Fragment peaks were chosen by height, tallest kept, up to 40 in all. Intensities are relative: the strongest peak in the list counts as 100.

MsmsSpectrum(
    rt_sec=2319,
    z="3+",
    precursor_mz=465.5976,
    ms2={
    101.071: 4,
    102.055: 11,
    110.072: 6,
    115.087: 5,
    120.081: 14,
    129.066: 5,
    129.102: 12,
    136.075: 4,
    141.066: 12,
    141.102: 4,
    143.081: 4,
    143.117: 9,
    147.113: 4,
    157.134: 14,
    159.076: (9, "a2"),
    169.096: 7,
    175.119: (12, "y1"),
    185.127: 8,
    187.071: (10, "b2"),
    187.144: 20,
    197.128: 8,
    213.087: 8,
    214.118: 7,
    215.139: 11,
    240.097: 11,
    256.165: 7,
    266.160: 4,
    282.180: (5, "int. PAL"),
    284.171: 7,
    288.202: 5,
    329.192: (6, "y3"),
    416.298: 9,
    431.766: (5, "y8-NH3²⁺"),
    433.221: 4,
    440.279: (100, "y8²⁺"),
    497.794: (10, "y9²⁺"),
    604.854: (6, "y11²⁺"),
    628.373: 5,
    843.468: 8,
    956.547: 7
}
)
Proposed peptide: ADTLDPALLRPGR
P(correct): 0.90
PTMs: none; Theoretical neutral mass: 1393.7678 Da; Precursor mass error: +2.3 ppm; Backbone bonds with an ion: 5 of 12; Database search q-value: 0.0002; Protein's organism: Homo sapiens; Precursor neutral mass: 1393.771 Da; Order taken from the database: A1-D2, T3-L4, P6-R10, P11-G12
Apparently also in the isolation window: IAAAILNTPDLRK [z=3] - y1 at 147.113; b2 at 185.127; b3 at 256.165; y3 at 416.298; y5 at 628.373; y7 at 843.468; y8 at 956.547

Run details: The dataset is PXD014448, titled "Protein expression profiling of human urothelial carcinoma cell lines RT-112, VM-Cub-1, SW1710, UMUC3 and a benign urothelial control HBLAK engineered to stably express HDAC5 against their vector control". Taxon: Homo sapiens. The protease used was trypsin. Instrument = Q Exactive; fragmentation = HCD.